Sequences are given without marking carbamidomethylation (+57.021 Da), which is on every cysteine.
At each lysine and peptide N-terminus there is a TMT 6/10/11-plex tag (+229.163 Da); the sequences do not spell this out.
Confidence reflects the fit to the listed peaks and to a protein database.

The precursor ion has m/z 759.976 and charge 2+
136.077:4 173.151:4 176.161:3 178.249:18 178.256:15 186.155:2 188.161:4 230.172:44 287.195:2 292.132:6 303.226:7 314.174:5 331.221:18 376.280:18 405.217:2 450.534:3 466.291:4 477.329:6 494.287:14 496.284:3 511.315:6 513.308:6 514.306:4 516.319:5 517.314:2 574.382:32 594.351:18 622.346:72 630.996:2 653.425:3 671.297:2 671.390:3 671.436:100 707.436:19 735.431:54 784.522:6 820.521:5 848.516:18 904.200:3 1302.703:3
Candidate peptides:
1. TYQLIPPTK: 99%
PTMs: only the fixed ones | Elemental formula: C66[13C]8H121N13[15N]2O18 | Calculated mass: 1517.9223 Da | Backbone bonds with an ion: 8 of 8 | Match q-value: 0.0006 | Species: Desulfitobacterium hafniense | Residues the ladder does not order: none
Peak assignments:
136.077 4 immonium Y
173.151 4 ?
176.161 3 ?
178.249 18 ?
178.256 15 ?
186.155 2 ?
188.161 4 ?
230.172 44 whole tag
287.195 2 ?
292.132 6 internal YQ
303.226 7 a1
314.174 5 ?
331.221 18 b1
376.280 18 y1
405.217 2 internal YQL
450.534 3 ?
466.291 4 a2
477.329 6 y2
494.287 14 b2
496.284 3 ?
511.315 6 ?
513.308 6 ?
514.306 4 ?
516.319 5 ?
517.314 2 ?
574.382 32 y3
594.351 18 a3
622.346 72 b3
630.996 2 ?
653.425 3 y4-H2O
671.297 2 ?
671.390 3 ?
671.436 100 y4
707.436 19 a4
735.431 54 b4
784.522 6 y5
820.521 5 a5
848.516 18 b5
904.200 3 ?
1302.703 3 ?

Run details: Material from Desulfitobacterium hafniense DCB-2 was analysed. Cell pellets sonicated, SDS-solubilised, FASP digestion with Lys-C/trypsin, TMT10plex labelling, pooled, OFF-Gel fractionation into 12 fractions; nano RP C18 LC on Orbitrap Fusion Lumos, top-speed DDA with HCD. Digestion was done with trypsin. The peptide ions were fragmented by HCD; the mass spectrometer was Orbitrap Fusion Lumos.